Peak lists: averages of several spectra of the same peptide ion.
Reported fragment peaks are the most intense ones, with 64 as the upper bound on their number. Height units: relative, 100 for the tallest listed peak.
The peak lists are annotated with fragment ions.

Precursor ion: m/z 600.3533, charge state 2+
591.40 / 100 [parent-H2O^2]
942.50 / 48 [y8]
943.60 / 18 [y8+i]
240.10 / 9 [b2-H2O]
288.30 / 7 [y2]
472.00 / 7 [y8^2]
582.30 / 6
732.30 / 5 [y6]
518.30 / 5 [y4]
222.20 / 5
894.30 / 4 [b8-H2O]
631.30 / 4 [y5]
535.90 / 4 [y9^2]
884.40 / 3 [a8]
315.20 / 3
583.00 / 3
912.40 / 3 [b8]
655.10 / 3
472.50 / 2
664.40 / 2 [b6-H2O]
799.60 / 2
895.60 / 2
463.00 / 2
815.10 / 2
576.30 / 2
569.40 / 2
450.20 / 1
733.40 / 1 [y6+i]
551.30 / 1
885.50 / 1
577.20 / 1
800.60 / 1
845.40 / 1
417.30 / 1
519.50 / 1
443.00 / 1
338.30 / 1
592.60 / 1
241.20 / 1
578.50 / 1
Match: EKPLTITEIR [high]
Intensity explained: 82% | Protein: Putative xanthine dehydrogenase iron-sulfur-binding subunit XdhC (xdhC, Q46801) | Residues: 123-132 | Protein's organism: Escherichia coli | Order not shown by the fragments: P3-L4, T7-E8, I9-R10

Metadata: Biological source: Escherichia coli. Fragmentation was done with CID. The fragment scans are low resolution (about ±0.5 m/z).